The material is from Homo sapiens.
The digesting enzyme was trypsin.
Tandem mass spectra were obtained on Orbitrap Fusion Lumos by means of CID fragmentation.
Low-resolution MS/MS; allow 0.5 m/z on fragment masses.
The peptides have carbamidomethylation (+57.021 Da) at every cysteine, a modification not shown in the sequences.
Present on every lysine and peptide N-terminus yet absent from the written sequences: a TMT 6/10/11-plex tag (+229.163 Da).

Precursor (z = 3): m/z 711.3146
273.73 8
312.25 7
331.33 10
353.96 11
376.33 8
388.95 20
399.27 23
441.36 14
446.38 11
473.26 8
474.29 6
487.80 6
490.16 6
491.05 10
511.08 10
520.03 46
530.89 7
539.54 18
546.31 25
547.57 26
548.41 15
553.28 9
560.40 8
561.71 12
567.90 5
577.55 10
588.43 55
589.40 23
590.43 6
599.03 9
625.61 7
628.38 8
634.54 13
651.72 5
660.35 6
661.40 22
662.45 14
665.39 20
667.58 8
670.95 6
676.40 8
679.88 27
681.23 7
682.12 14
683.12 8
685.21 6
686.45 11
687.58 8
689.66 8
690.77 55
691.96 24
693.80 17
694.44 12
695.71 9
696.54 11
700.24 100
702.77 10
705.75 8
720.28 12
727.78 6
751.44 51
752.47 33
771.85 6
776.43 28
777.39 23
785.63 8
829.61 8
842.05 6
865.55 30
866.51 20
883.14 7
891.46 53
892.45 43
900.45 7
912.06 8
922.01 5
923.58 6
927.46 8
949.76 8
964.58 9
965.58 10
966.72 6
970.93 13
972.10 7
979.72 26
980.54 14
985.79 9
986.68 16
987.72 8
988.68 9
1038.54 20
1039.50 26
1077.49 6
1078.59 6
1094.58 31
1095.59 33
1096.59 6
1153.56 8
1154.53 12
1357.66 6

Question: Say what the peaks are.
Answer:
m/z 312.25: y2
m/z 399.27: y3
m/z 546.31: y4
m/z 273.73: y4 2+
m/z 661.40: y5
m/z 331.33: y5 2+
m/z 776.43: y6
m/z 388.95: y6 2+
m/z 891.46: y7
m/z 446.38: y7 2+
m/z 1038.54: y8
m/z 520.03: y8 2+
m/z 1153.56: y9
m/z 577.55: y9 2+
m/z 634.54: y10 2+
m/z 441.36: b2
m/z 588.43: b3
m/z 751.44: b4
m/z 865.55: b5
m/z 1094.58: b7
m/z 560.40: a3
m/z 979.72: b14 2+ or b6
m/z 589.40: b3 isotope
m/z 866.51: b5 isotope

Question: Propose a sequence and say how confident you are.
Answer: PNFYNNDFDDDFSHR [confident]

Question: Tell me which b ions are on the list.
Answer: b2, b3, b4, b5 and b7.